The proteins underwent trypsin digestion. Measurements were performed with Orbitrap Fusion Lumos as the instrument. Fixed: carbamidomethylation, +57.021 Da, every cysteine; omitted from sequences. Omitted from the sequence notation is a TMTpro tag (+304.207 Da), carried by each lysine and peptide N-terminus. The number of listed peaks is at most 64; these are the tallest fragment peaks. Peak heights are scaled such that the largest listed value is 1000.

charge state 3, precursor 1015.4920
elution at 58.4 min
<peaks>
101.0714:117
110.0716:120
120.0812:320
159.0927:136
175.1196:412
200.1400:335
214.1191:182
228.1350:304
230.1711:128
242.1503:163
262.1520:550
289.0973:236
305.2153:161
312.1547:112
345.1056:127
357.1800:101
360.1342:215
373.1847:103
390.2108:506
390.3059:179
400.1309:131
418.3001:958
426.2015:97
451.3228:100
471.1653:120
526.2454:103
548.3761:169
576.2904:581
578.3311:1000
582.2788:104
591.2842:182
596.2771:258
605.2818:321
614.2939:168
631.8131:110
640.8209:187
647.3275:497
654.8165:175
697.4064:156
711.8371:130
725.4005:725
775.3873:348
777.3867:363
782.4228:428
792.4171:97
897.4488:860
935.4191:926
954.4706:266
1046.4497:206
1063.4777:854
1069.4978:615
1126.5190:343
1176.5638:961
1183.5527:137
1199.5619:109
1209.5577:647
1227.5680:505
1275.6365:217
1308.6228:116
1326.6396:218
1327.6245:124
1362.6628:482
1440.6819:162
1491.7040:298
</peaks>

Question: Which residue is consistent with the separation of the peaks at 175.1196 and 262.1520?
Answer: Observed 87.0324, residue mass 87.0320, matched to serine (S).

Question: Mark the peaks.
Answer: 175.1196 y1+ | 262.1520 y2+ | 390.2108 y3+ | 576.2904 y4+ | 647.3275 y5+ | 775.3873 y6+ | 935.4191 y7+ | 1063.4777 y8+ | 1176.5638 y9+ | 1275.6365 y10+ | 1362.6628 y11+ | 1491.7040 y12+ | 418.3001 b1+ | 578.3311 b2+ | 725.4005 b3+ | 782.4228 b4+ | 897.4488 b5+ | 954.4706 b6+ | 1069.4978 b7+ | 1126.5190 b8+ | 1227.5680 b9+ | 1326.6396 b10+ | 1440.6819 b11+ | 373.1847 y3-NH3+ | 1046.4497 y8-NH3+ | 1209.5577 b9-H2O+ | 1308.6228 b10-H2O+ | 390.3059 a1+ | 697.4064 a3+ | 200.1400 int. NL-CO | 214.1191 int. VN | 228.1350 int. NL | 242.1503 int. LQ | 289.0973 int. QC | 345.1056 int. GDGD | 357.1800 int. NLE | 360.1342 int. CQA | 101.0714 imm Q | 120.0812 imm F | 159.0927 imm W | 305.2153 tag ion

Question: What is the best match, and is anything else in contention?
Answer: ICFGDGDGTVNLESVLQCQAWQSR
Match confidence: very strong, 99%